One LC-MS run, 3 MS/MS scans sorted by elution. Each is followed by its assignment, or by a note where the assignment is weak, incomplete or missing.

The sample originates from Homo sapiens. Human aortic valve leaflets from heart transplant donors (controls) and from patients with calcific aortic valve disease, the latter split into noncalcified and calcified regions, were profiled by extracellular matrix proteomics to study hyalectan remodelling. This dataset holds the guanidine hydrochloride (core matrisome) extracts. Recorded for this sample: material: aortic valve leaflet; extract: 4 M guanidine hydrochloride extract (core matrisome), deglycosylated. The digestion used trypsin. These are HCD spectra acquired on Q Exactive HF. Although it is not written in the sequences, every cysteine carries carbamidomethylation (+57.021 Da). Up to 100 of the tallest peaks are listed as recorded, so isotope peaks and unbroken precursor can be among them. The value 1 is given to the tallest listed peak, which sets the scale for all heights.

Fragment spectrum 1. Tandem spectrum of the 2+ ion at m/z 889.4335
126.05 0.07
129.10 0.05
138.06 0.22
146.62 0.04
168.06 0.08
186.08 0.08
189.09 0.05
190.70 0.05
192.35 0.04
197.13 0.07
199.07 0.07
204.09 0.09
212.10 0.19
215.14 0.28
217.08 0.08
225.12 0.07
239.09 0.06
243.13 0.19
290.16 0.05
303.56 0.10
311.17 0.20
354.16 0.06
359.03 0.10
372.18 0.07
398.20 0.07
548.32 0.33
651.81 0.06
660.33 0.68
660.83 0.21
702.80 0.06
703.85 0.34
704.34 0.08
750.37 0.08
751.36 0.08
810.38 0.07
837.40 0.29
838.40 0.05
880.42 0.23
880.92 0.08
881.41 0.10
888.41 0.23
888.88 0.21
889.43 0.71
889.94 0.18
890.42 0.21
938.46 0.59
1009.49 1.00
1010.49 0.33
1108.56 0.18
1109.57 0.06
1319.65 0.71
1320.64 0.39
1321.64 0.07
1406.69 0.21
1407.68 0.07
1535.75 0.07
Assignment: ELESPNVATSSDSGTRK [0.99]
Modified residues: none; Calculated monoisotopic mass: 1776.8490 Da; Precursor error: +1.9 ppm; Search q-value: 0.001; From protein: Versican core protein (VCAN, P13611); Termini: one end was not made by the enzyme; Residues whose order the peaks leave open: E1-L2, P5-N6, S11-D12, S13-K17
Assignments: [(548.32, "y5"), (750.37, "y7"), (837.40, "y8"), (938.46, "y9"), (1009.49, "y10"), (1108.56, "y11"), (1319.65, "y13"), (660.33, "y13++"), (1406.69, "y14"), (703.85, "y14++"), (1535.75, "y15"), (243.13, "b2"), (372.18, "b3"), (129.10, "y1-H2O"), (651.81, "y13-NH3++"), (225.12, "b2-H2O"), (354.16, "b3-H2O"), (751.36, "b7-H2O"), (215.14, "a2"), (880.42, "p-H2O++"), (889.43, "p++"), (189.09, "internal TS"), (199.07, "internal ES-H2O"), (212.10, "internal PN"), (217.08, "internal ES"), (311.17, "internal PNV"), (398.20, "internal SPNV"), (704.34, "y14++ isotope"), (880.92, "p-H2O++ isotope"), (889.94, "p++ isotope"), (1010.49, "y10 isotope"), (1109.57, "y11 isotope"), (1320.64, "y13 isotope"), (1321.64, "y13 2nd isotope")]

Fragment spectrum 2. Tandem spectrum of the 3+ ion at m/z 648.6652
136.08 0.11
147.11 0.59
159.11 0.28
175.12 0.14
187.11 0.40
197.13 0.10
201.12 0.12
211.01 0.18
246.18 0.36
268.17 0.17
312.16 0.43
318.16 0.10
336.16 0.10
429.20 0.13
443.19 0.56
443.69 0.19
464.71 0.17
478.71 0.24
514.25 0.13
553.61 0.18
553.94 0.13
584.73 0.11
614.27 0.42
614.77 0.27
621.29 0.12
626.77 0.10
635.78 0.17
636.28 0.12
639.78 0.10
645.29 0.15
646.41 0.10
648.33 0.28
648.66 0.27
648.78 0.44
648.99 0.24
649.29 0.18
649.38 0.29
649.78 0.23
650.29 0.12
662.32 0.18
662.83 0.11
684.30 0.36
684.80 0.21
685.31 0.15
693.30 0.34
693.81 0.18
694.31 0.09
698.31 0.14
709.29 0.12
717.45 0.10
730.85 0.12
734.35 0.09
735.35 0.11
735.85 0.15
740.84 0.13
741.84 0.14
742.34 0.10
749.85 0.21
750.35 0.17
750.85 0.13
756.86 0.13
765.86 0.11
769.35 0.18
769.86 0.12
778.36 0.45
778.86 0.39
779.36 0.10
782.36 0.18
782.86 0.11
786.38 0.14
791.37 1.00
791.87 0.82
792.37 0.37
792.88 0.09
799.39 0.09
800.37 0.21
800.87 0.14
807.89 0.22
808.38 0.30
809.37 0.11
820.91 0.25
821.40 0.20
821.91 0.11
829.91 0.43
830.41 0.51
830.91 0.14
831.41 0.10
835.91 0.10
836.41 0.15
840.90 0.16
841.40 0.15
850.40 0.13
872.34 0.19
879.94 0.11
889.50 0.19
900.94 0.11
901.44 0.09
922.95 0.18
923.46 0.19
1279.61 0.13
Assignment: VSVPTHPEAVGDASLTVVK and a potassium ion in place of a proton (+37.956 Da), position not fixed by the fragments [0.90]
From protein: Versican core protein (VCAN, P13611)
Assignments: [(147.11, "y1"), (246.18, "y2"), (646.41, "y6"), (717.45, "y7"), (889.50, "y9"), (662.32, "y13++"), (730.85, "y14++"), (829.91, "y16++"), (553.61, "y16+++"), (922.95, "y18++"), (187.11, "b2"), (443.19, "b8++"), (478.71, "b9++"), (614.27, "b12++"), (693.30, "b14++"), (749.85, "b15++"), (800.37, "b16++"), (820.91, "y16-H2O++"), (268.17, "b3-H2O"), (684.30, "b14-H2O++"), (740.84, "b15-H2O++"), (791.37, "b16-H2O++"), (840.90, "b17-H2O++"), (159.11, "a2"), (648.66, "p+++"), (197.13, "internal VP"), (201.12, "internal SL"), (318.16, "internal PTH-H2O"), (336.16, "internal PTH"), (443.69, "b8++ isotope"), (553.94, "y16+++ isotope"), (614.77, "b12++ isotope"), (662.83, "y13++ isotope"), (684.80, "b14-H2O++ isotope"), (685.31, "b14-H2O++ 2nd isotope"), (693.81, "b14++ isotope"), (694.31, "b14++ 2nd isotope"), (750.35, "b15++ isotope"), (791.87, "b16-H2O++ isotope"), (792.37, "b16-H2O++ 2nd isotope"), (792.88, "b16-H2O++ 3rd isotope"), (800.87, "b16++ isotope"), (821.40, "y16-H2O++ isotope"), (821.91, "y16-H2O++ 2nd isotope"), (830.41, "y16++ isotope"), (830.91, "y16++ 2nd isotope"), (831.41, "y16++ 3rd isotope"), (841.40, "b17-H2O++ isotope"), (923.46, "y18++ isotope")]

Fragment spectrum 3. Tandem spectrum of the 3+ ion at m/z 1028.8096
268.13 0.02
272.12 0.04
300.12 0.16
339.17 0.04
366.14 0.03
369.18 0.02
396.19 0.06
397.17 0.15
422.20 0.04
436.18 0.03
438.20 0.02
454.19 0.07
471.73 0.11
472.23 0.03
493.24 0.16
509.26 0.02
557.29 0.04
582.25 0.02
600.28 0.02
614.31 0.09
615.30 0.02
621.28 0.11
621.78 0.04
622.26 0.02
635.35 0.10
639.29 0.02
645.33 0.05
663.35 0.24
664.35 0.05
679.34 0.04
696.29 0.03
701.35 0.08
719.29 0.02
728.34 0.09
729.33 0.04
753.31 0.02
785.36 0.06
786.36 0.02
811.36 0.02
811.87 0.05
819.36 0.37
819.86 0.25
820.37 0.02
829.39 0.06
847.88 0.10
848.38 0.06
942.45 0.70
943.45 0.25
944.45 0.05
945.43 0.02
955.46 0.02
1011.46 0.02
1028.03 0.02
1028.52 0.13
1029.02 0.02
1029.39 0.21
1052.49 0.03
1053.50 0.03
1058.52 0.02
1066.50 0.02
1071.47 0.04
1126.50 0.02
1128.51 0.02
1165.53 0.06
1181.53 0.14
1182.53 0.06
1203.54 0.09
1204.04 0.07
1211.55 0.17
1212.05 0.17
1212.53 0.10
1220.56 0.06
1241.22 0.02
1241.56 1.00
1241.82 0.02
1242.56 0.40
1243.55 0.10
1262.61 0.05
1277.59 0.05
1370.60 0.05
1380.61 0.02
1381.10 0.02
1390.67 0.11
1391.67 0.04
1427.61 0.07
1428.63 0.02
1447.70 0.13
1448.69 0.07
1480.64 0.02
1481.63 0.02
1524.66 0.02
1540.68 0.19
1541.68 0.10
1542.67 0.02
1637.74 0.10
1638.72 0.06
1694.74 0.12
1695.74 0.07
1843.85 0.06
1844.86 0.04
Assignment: GLPGPP(ox)GAP(ox)GPQGFQGPP(ox)GEP(ox)GEP(ox)GASGPMGPR [0.55]; GLP(ox)GPPGAP(ox)GPQGFQGPP(ox)GEP(ox)GEP(ox)GASGPMGPR [0.15]
Assignments for the leading candidate: [(557.29, "y5"), (614.31, "y6"), (701.35, "y7"), (829.39, "y9"), (942.45, "y10"), (471.73, "y10++"), (1071.47, "y11"), (1128.51, "y12"), (1241.56, "y13"), (621.28, "y13++"), (1370.60, "y14"), (1427.61, "y15"), (1540.68, "y16"), (1637.74, "y17"), (819.36, "y17++"), (1694.74, "y18"), (847.88, "y18++"), (1126.50, "y23++"), (1211.55, "y25++"), (1380.61, "y29++"), (663.35, "b8"), (1058.52, "b12"), (1262.61, "b14"), (1390.67, "b15"), (1447.70, "b16"), (1843.85, "b20"), (645.33, "b8-H2O"), (635.35, "a8"), (268.13, "internal GPP(ox)"), (300.12, "internal P(ox)GE"), (339.17, "internal PP(ox)GA"), (396.19, "internal P(ox)GPQ"), (397.17, "internal PP(ox)GE"), (422.20, "internal PGPP(ox)G"), (493.24, "internal PGPP(ox)GA"), (600.28, "internal P(ox)GPQGF"), (472.23, "y10++ isotope"), (621.78, "y13++ isotope"), (664.35, "b8 isotope"), (819.86, "y17++ isotope"), (848.38, "y18++ isotope"), (943.45, "y10 isotope"), (944.45, "y10 2nd isotope"), (1212.05, "y25++ isotope"), (1242.56, "y13 isotope"), (1243.55, "y13 2nd isotope"), (1391.67, "b15 isotope"), (1541.68, "y16 isotope"), (1542.67, "y16 2nd isotope"), (1695.74, "y18 isotope"), (1844.86, "b20 isotope")]